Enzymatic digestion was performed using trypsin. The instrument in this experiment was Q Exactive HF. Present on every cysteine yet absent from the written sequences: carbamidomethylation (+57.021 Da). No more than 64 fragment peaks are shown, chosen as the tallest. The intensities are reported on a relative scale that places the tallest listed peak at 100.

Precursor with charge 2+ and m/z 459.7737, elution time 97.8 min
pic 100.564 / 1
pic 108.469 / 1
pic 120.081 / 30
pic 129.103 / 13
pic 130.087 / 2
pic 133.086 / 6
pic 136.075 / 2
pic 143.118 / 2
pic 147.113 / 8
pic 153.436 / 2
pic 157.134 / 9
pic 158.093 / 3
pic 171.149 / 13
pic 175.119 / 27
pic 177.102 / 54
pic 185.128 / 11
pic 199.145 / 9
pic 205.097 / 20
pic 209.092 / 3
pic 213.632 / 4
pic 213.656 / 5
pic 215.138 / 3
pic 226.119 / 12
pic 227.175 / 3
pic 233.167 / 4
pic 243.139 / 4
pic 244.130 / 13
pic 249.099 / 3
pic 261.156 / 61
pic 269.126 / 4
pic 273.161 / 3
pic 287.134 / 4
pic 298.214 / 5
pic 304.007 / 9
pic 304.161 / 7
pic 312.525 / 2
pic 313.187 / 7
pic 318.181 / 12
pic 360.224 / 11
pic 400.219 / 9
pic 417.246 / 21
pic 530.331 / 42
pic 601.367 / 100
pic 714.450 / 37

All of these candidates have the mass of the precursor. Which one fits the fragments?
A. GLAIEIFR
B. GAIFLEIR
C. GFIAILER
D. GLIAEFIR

Answer: C, GFIAILER. Looking at matched b and y ions, we get 1 for A, 3 for B, 8 for C and 2 for D.

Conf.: 0.99
Fragment annotation: 120.081 (F immonium), 157.134 (int IA-CO), 158.093 (y1-NH3), 175.119 (y1), 177.102 (a2), 185.128 (int IA), 205.097 (b2), 227.175 (int IL), 287.134 (y2-NH3), 298.214 (int IAI), 304.161 (y2), 318.181 (b3), 400.219 (y3-NH3), 417.246 (y3), 530.331 (y4), 601.367 (y5), 714.450 (y6)